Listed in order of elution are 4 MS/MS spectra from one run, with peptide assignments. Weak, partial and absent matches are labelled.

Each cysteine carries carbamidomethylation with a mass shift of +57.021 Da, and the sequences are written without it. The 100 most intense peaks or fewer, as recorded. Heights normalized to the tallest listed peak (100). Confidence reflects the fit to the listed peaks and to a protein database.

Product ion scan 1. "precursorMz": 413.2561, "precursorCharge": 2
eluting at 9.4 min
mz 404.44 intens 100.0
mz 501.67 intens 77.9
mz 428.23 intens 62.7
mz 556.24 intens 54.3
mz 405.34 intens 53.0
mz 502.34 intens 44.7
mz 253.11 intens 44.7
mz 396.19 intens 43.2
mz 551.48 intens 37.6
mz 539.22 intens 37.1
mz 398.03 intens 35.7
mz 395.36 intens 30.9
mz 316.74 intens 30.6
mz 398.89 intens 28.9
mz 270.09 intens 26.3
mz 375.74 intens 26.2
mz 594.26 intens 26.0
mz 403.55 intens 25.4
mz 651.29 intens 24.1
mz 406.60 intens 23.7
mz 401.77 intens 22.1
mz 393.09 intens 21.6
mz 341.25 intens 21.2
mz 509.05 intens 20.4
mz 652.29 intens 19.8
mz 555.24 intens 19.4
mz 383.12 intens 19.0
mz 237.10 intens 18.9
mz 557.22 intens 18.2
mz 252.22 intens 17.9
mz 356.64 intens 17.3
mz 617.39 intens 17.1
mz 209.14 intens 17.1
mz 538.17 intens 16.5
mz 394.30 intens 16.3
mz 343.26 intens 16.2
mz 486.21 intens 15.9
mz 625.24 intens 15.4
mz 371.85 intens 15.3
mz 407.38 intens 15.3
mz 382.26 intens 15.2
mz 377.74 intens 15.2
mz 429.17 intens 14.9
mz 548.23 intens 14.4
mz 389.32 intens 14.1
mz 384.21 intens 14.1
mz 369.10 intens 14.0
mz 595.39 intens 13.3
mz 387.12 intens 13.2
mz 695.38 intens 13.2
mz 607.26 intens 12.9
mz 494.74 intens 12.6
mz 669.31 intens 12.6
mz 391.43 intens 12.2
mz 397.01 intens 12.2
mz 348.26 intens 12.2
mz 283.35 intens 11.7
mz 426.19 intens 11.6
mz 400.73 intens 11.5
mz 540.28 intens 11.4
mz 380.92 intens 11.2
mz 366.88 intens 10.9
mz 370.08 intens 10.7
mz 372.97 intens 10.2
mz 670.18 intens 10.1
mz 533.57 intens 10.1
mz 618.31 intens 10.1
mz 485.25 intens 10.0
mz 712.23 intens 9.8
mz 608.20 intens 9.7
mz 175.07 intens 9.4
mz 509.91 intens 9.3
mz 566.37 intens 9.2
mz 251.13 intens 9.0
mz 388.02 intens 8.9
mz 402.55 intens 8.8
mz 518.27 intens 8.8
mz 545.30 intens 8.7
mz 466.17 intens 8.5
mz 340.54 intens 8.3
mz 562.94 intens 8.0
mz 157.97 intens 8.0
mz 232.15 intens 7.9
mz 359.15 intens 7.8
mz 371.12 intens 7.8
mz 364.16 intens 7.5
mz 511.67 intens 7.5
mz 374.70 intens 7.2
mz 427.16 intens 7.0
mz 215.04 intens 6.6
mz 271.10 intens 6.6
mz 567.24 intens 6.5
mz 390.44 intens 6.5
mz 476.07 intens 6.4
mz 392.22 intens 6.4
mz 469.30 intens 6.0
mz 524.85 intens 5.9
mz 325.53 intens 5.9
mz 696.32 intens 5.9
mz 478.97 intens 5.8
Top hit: LRNPLGR
Reliability: 60%
Could also be: none close
Interpreted peaks: 157.97 (y1-NH3), 175.07 (y1), 215.04 (y2-NH3), 232.15 (y2), 253.11 (b2-NH3), 270.09 (b2), 404.44 (p-H2O++), 556.24 (y5), 557.22 (y5 iso1), 594.26 (b5), 595.39 (b5 iso1), 651.29 (b6), 712.23 (y6)

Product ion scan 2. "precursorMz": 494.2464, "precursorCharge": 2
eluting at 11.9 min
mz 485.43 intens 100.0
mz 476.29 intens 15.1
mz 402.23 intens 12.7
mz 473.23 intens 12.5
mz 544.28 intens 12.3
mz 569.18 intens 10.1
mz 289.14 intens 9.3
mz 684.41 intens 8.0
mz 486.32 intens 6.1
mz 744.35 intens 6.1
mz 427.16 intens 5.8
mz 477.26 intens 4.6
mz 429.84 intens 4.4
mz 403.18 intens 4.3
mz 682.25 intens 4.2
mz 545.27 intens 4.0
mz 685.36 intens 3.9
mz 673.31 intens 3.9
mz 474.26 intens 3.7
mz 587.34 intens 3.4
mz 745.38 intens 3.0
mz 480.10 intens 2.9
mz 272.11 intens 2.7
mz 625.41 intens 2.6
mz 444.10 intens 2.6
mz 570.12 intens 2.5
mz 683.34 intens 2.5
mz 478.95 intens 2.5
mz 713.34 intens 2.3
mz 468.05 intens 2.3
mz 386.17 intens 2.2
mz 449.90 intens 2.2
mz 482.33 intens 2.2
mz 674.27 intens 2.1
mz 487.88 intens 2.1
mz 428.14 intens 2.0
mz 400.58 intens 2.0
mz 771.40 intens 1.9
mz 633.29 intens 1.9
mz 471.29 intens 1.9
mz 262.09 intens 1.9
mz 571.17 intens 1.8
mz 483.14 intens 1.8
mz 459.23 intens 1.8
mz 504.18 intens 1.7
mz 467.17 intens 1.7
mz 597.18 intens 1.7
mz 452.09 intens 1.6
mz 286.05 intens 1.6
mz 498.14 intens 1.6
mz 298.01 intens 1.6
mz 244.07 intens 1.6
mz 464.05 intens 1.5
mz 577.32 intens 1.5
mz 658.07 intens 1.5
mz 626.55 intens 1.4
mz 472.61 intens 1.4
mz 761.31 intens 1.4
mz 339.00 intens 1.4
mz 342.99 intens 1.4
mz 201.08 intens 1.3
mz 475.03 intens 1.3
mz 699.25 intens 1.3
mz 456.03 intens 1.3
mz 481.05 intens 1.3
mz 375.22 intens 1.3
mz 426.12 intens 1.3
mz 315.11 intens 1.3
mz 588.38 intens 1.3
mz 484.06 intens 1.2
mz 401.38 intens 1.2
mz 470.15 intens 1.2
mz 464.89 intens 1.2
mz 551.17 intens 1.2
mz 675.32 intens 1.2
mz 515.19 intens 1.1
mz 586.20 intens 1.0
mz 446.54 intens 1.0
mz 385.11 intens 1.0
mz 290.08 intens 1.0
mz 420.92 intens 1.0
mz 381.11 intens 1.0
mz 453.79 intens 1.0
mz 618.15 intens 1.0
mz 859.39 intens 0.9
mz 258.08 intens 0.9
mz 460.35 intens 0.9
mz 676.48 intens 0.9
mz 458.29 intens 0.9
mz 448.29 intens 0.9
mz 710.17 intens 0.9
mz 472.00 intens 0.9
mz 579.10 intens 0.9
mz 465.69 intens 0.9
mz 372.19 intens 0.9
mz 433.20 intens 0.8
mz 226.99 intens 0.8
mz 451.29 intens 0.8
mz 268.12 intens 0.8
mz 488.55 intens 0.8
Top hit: AEGDAAALNR
Reliability: 70%
Could also be: none close
Interpreted peaks: 272.11 (y2-NH3), 289.14 (y2), 402.23 (y3), 403.18 (y3 iso1), 444.10 (b5), 473.23 (y4), 474.26 (y4 iso1), 485.43 (p-H2O++), 544.28 (y5), 545.27 (y5 iso1), 569.18 (b7-NH3), 570.12 (b7-NH3 iso1), 713.34 (y7-NH3)

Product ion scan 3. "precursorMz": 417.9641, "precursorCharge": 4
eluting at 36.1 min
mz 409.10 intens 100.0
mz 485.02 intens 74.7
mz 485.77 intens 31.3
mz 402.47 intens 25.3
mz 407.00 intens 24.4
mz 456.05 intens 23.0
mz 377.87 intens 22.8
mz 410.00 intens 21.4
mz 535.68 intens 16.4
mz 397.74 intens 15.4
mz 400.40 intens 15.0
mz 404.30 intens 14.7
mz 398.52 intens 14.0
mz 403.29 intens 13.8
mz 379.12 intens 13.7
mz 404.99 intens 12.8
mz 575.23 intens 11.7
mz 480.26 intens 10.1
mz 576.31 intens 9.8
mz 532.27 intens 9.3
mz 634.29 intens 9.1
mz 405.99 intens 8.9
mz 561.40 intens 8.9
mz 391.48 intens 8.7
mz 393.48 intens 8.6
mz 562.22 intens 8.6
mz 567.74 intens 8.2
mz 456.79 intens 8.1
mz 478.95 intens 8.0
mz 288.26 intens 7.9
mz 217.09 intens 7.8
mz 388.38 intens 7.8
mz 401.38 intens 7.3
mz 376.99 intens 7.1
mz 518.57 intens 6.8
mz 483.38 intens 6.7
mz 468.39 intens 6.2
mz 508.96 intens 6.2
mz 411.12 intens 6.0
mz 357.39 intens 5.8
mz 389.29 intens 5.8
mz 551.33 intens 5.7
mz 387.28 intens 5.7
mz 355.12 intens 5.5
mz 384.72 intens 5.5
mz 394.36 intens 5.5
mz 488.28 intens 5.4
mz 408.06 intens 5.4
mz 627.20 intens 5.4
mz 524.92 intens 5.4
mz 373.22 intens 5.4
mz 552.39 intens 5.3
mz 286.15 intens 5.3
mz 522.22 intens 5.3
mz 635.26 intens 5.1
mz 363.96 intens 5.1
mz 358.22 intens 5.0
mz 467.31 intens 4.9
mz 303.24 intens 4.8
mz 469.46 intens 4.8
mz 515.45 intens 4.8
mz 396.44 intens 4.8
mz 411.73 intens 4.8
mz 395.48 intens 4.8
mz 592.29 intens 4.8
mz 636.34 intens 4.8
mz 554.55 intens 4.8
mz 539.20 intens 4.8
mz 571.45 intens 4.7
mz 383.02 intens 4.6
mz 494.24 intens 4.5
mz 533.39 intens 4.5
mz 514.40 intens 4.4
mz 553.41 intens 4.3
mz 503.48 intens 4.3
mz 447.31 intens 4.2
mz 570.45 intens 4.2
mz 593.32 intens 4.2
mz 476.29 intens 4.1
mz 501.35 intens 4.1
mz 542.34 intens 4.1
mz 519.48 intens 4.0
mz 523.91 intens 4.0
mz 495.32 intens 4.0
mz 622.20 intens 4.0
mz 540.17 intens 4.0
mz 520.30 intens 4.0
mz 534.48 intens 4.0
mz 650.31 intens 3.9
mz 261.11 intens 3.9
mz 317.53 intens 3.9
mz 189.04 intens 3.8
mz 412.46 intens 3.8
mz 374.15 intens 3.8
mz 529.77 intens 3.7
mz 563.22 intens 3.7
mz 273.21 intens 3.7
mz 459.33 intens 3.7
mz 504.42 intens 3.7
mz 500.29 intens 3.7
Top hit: unidentified

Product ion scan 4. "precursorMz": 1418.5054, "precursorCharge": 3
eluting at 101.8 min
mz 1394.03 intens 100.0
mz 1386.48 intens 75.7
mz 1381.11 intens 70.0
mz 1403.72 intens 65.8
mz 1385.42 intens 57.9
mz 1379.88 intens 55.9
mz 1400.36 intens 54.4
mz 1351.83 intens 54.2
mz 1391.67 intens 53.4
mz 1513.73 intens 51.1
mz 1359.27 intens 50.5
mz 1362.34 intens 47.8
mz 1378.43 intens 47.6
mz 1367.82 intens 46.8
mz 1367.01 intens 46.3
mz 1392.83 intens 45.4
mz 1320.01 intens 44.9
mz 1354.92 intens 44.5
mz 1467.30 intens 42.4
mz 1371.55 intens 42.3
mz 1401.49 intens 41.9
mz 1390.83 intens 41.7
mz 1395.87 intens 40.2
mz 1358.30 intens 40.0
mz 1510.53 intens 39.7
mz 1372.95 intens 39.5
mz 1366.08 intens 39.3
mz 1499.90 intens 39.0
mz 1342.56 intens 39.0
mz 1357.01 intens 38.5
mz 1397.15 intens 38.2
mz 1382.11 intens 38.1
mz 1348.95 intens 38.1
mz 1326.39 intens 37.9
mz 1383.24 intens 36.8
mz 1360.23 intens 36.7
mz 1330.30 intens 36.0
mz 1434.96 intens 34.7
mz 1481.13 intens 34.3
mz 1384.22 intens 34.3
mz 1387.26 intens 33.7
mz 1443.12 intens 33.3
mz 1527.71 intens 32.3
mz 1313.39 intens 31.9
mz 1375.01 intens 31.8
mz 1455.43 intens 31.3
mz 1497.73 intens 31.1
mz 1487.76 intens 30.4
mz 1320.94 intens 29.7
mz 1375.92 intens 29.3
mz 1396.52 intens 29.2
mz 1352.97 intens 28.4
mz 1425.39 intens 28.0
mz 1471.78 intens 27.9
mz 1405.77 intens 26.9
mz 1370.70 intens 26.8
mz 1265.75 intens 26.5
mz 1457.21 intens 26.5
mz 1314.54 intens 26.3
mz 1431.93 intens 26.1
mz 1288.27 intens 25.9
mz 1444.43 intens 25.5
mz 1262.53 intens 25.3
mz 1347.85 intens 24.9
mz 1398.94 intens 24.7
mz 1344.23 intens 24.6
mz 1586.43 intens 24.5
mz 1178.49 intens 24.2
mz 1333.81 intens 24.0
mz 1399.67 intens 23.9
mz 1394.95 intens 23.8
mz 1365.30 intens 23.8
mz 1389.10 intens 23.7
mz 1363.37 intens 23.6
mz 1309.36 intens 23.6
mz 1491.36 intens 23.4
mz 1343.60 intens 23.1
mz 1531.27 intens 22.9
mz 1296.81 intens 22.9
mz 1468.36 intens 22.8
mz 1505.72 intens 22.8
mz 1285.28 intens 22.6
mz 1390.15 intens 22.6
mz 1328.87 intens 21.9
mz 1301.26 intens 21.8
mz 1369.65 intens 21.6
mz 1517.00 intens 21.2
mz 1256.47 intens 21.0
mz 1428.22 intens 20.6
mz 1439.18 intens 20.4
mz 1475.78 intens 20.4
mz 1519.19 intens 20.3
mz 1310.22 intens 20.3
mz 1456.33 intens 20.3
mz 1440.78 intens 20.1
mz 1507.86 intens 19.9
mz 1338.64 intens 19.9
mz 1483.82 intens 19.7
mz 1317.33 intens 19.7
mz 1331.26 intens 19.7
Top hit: not identified

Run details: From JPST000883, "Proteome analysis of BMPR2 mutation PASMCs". The sample originates from Mus musculus. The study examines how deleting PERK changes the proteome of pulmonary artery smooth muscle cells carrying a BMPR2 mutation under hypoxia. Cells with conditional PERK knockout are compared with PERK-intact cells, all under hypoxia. The protease here was trypsin. The mass spectrometer was Orbitrap Fusion ETD. Fragment masses are of low resolution, good to about 0.5 m/z.